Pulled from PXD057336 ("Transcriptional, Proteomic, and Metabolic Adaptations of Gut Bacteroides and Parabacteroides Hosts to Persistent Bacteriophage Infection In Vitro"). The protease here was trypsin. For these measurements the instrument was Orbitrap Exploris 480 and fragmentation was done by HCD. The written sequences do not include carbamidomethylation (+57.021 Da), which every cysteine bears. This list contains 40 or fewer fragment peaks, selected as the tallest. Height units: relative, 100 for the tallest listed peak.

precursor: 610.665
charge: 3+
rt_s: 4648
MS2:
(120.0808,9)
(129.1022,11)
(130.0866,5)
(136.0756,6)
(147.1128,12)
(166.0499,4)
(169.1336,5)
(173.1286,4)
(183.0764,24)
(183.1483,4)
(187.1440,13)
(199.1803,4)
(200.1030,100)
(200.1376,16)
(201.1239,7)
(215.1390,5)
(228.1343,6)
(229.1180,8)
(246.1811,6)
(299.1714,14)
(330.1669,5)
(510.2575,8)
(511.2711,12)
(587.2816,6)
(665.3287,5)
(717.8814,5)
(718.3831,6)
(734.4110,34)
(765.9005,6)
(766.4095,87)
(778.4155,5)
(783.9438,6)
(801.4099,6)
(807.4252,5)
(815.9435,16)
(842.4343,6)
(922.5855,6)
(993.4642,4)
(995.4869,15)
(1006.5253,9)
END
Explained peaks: 147.1128: y1, 246.1811: y2, 717.8814: y13(2+), 766.4095: y14(2+), 815.9435: y15(2+), 200.1030: b2, 299.1714: b3, 842.4343: b16(2+), 129.1022: y1-18, 130.0866: y1-17, 215.1390: y4-17(2+), 734.4110: y14-64(2+), 783.9438: y15-64(2+), 807.4252: y15-17(2+), 183.0764: b2-17, 173.1286: internal SL-28, 200.1376: internal QV-28, 201.1239: internal SL, 228.1343: internal QV, 120.0808: F immonium, 718.3831: y13(2+) M+1
Best match: AQVPGFRPGM[Oxidation]VPMSLVK, probability 0.45 or AQVPGFRPGMVPM[Oxidation]SLVK, probability 0.45
Measured neutral mass: 1828.973 Da